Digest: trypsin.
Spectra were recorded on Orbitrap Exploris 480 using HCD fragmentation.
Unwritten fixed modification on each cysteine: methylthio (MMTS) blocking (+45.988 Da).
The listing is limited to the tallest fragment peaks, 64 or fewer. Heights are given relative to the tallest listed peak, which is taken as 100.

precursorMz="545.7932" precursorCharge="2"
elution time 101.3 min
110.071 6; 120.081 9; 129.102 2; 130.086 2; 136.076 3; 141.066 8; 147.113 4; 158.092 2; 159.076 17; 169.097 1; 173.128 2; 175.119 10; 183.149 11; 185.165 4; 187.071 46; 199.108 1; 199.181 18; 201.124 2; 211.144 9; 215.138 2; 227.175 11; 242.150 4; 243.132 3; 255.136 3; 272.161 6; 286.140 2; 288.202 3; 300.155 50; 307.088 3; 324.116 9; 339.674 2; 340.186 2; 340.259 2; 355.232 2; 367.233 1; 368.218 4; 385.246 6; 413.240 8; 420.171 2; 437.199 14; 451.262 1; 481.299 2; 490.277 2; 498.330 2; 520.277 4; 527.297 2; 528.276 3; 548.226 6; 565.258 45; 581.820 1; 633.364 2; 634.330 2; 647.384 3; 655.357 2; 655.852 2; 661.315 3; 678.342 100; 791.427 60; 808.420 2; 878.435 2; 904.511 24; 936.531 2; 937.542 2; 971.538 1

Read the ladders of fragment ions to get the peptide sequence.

A precursor at m/z 545.7932 with charge 2+ means a neutral mass of 1089.572 Da.

y series (read from the C-terminus; start 19.018, water plus a proton):
y1 175.119: +156.101 = R
y2 324.116: +148.997 = C(+45.99)
y3 437.199: +113.083 = L/I
y4 565.258: +128.059 = Q
y5 678.342: +113.084 = L/I
y6 791.427: +113.085 = L/I
y7 904.511: +113.084 = L/I
Gap between the last y ion and the whole peptide (MH+): 186.07 = possibly W, or A + D, or E + G (order not shown)

The b ladder begins at 1.007 (a proton) and is read from the N-terminus:
b(n) 187.071: +186.064 = possibly W, or A + D, or E + G (order not shown)
b(n) 300.155: +113.084 = L/I
b(n) 413.240: +113.085 = L/I

That gives [186.064 Da]LLLQLCR; these steps do not settle the rest. I and L are not distinguished.

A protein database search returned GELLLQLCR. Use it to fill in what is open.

GE weighs 186.064, for the gap of 186.064.
Calculated mass 1089.567 Da; observed 1089.572 Da.

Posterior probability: 0.99
Peak assignments: 678.342 = y5 | 791.427 = y6 | 300.155 = b3 | 187.071 = b2 | 565.258 = y4 | 904.511 = y7 | 199.181 = LL-CO internal | 159.076 = a2 | 437.199 = y3 | 227.175 = LL internal | 175.119 = y1 | 324.116 = y2 | 413.240 = b4 | 548.226 = y4-NH3 | 385.246 = a4 | 272.161 = a3 | 242.150 = LQ internal | 661.315 = y5-NH3 | 307.088 = y2-NH3 | 243.132 = EL internal | 215.138 = EL-CO internal | 355.232 = LLQ internal | 339.674 = y5 2+ | 420.171 = y3-NH3 | 340.259 = LLL internal | 158.092 = y1-NH3